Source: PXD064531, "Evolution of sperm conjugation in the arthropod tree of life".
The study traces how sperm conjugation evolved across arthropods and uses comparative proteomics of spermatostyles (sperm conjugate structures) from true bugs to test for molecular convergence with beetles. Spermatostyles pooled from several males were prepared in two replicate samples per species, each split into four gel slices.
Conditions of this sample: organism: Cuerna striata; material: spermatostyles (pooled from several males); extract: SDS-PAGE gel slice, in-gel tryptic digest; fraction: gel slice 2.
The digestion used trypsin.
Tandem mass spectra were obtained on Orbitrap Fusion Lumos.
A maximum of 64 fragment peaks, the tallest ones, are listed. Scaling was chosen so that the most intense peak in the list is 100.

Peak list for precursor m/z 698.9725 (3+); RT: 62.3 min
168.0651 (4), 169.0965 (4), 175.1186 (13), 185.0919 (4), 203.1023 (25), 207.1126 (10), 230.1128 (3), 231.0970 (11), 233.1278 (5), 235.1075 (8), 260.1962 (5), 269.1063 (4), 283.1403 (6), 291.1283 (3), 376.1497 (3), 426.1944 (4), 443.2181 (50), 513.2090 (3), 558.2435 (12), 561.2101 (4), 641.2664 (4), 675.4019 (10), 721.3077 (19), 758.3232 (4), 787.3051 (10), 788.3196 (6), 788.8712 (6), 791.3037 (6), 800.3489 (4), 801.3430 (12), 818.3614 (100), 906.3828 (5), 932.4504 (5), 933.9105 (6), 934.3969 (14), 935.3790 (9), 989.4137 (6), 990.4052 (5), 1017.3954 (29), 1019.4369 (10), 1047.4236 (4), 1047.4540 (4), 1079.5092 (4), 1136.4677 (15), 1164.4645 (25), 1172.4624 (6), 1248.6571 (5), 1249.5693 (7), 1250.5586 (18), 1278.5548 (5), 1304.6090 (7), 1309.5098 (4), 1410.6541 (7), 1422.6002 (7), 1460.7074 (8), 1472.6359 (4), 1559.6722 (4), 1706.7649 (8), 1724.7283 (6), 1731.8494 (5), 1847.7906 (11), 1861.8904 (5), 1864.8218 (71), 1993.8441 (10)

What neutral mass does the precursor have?
The neutral mass is 2093.896 Da, from (m/z − 1.00728) × 3.

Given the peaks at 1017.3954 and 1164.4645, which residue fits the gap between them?
With a residue mass of 147.0684, phenylalanine (F) matches the gap of 147.0691.

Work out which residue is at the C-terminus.
Arginine, i.e. R.

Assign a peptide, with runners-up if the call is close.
{"TEC[Carbamidomethyl]EDRPEFIPYDHMR": "99%"}

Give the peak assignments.
y1 at 175.1186 | y3 at 443.2181 | y4 at 558.2435 | y5 at 721.3077 | y6 at 818.3614 | y10 at 1304.6090 | y11 at 1460.7074 | y14 at 1864.8218 | y15 at 1993.8441 | b2 at 231.0970 | b6 at 791.3037 | b8 at 1017.3954 | b9 at 1164.4645 | y3-17 at 426.1944 | y6-18 at 800.3489 | y6-17 at 801.3430 | y14-17 at 1847.7906 | a2 at 203.1023 | a9 at 1136.4677 | int HM at 269.1063 | int PYD at 376.1497 | int PYDH at 513.2090 | int C[Carbamidomethyl]EDR at 561.2101
Likely interfering peptide: YAMNTHMHADHITGSGLLK, charge 3, m/z 699.67; its peaks: b2 at 235.1075 | y2 at 260.1962 | y7 at 675.4019 | b10 at 1172.4624 | b12 at 1422.6002 | b16 at 1724.7283 | y16 at 1731.8494